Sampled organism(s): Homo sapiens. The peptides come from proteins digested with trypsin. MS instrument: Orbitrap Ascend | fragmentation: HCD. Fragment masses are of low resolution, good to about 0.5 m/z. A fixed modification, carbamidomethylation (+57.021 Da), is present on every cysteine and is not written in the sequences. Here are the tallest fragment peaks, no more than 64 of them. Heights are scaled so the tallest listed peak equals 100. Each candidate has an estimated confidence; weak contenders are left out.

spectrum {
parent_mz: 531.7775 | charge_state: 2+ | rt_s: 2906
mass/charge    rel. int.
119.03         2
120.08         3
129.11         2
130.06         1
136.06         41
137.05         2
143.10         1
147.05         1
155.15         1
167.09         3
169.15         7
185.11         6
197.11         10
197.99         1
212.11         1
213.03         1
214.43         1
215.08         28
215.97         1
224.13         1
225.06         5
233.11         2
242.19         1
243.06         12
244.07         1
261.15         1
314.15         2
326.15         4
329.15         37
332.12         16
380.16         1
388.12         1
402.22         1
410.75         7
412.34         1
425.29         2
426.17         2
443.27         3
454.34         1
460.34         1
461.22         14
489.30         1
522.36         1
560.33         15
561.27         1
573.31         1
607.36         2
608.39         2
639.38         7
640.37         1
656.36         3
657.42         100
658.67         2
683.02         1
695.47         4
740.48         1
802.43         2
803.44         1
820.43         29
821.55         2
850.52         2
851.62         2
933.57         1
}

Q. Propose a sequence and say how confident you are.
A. ELYPVEFR(+10.01) (99%)

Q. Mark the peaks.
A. 185.11 (y1 +R(+10.01)), 332.12 (y2 +F), 461.22 (y3 +E), 560.33 (y4 +V), 657.42 (y5 +P), 329.15 (y5++), 820.43 (y6 +Y), 410.75 (y6++), 243.06 (b2 +EL), 167.09 (y1-H2O), 443.27 (y3-H2O), 639.38 (y5-H2O), 225.06 (b2-H2O), 215.08 (a2), 120.08 (Imm-F), 136.06 (Imm-Y), 561.27 (y4 isotope), 821.55 (y6 isotope)

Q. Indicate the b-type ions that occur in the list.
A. b2.